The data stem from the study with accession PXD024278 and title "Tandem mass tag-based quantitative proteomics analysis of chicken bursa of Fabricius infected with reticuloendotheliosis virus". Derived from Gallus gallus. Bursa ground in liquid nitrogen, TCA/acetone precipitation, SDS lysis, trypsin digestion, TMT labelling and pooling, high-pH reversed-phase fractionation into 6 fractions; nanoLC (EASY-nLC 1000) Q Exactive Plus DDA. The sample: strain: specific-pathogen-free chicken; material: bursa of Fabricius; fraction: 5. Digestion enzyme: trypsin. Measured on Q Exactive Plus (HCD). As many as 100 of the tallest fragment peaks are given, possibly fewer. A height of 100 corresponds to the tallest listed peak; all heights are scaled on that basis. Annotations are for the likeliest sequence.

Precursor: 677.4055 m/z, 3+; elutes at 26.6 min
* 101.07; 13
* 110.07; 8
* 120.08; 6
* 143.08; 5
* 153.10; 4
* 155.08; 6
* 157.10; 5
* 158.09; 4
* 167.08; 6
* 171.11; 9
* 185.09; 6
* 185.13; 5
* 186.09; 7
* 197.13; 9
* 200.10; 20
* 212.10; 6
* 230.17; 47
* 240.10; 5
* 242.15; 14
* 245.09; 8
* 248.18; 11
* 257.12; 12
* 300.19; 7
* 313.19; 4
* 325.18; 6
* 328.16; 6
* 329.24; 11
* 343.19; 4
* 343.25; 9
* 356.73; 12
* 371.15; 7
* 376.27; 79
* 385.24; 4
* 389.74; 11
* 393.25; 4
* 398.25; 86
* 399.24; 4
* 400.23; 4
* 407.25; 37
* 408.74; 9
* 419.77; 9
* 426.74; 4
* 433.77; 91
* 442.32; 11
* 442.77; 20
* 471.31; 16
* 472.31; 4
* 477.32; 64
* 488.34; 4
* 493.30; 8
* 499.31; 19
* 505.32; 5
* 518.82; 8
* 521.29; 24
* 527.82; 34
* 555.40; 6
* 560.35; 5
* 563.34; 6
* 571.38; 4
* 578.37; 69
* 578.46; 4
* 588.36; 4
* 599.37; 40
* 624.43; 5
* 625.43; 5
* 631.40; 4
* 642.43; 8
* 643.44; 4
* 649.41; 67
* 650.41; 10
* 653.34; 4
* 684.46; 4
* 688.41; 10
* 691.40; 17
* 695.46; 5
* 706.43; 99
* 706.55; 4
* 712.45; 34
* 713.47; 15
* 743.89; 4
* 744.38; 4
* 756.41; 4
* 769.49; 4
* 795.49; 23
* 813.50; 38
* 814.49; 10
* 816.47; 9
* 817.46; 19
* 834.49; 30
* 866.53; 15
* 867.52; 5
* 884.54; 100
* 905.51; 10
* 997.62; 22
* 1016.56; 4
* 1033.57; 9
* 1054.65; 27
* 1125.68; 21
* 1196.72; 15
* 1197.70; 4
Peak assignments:
y(1): 376.27
y(2): 477.32
y(3): 578.37
y(5): 706.43
y(6): 834.49
y(7): 905.51
y(9): 1033.57
b(1): 343.25
b(2): 471.31
b(3): 599.37
b(4): 712.45
b(5): 813.50
b(6): 884.54
b(7): 997.62
b(8): 1054.65
b(9): 1125.68
b(10): 1196.72
y(3)-H2O: 560.35
y(4)-H2O: 631.40
y(5)-H2O: 688.41
y(6)-H2O: 816.47
y(6)-NH3: 817.46
y(6)-H2O++: 408.74
y(9)-NH3: 1016.56
b(5)-H2O: 795.49
b(6)-H2O: 866.53
b(6)-NH3: 867.52
a(3): 571.38
a(4): 684.46
internal-AA: 143.08
internal-QG-CO: 158.09
internal-LG: 171.11
internal-AL: 185.13
internal-QG: 186.09
internal-AQ: 200.10
internal-QL: 242.15
internal-QQ: 257.12
internal-ALGA: 313.19
internal-GAAQ: 328.16
imm. Q: 101.07
intact tag: 230.17
Peptide: [+229.1629]-IQQLTALGAAQGATTK[+229.1629]
Match probability: 99%
Modifications: a TMT 6/10/11-plex tag on the N-terminus and a TMT 6/10/11-plex tag on K16
Chemical formula: C83[13C]8H158N22[15N]2O27
Monoisotopic mass: 2029.1937 Da
Precursor error: +0.5 ppm
Matched intensity: 57%
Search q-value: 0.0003
From protein: Prefoldin subunit 5 (PFDN5, A0A1D5NXK7)
Taxon: Gallus gallus